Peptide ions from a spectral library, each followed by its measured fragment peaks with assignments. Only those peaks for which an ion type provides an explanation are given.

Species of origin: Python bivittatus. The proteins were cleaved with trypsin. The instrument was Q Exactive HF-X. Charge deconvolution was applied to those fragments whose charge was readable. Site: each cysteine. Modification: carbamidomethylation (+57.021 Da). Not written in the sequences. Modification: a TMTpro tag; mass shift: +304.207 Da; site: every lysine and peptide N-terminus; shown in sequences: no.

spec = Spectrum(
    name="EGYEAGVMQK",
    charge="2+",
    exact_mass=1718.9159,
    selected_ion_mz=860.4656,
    mass=[305.214,406.262,434.257,451.320,491.278,562.351,579.378,626.347,654.341,710.419,755.389,783.384,809.487,854.422,866.509,911.442,937.546,982.517,1010.511,1066.590,1141.551,1229.655,1269.609,1286.677,1719.920],
    rel=[10,3,15,21,6,4,11,6,9,20,4,18,4,11,12,16,12,6,20,6,11,2,7,8,100],
    ion=["tag ion","a1","b1","y1","b2","y2-NH3","y2","a3","b3","y3","a4","b4","y4","b5","y5","b6","y6","a7","b7","y7","b8","y8","b9","y9","precursor"]
)
Est. probability: 99%

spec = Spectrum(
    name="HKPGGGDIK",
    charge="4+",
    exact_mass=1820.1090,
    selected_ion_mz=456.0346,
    mass=[110.072,155.082,212.103,221.640,269.124,287.099,305.214,384.151,414.279,442.273,451.320,564.404,679.431,736.454,793.475,846.580,850.495,874.575,947.549,1028.649,1085.671,1142.693,1257.719],
    rel=[10,9,7,19,6,5,47,35,12,27,93,20,6,4,7,29,14,100,15,5,5,3,57],
    ion=["imm H","int. PG","int. PGG","b1++","int. PGGG","int. GGGD","tag ion","int. PGGGD","a1","b1","y1","y2","y3","y4","y5","a2","y6","b2","y7","b4","b5","b6","b7"]
)
Est. probability: 99%

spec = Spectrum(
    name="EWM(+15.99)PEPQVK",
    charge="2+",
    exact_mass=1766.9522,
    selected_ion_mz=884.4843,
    mass=[305.214,406.262,434.257,451.320,550.389,592.342,620.337,703.374,767.372,775.500,929.468,993.466,1001.595,1084.634,1270.714],
    rel=[13,8,46,46,20,18,36,32,27,100,12,5,55,14,7],
    ion=["tag ion","a1","b1","y1","y2","a2","b2","b3-CH4SO","b3","y4","b5-CH4SO","b5","y6","y7-CH4SO","y8-CH4SO"]
)
Est. probability: 99%

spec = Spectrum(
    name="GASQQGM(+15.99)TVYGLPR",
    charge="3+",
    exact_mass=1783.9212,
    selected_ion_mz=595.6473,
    mass=[136.076,175.119,255.145,272.172,305.214,362.236,405.278,433.273,442.277,502.294,520.305,605.341,620.369,630.353,648.363,704.409,776.422,805.457,816.416,833.443,945.515],
    rel=[11,16,39,36,8,17,8,58,43,30,46,100,10,28,51,33,30,19,13,44,12],
    ion=["imm Y","y1","y2-NH3","y2","tag ion","b1","a2","b2","y4","b3-H2O","b3","y5","a4","b4-H2O","b4","y6","b5","y7","b6-NH3","b6","y9-CH4SO"]
)
Est. probability: 99%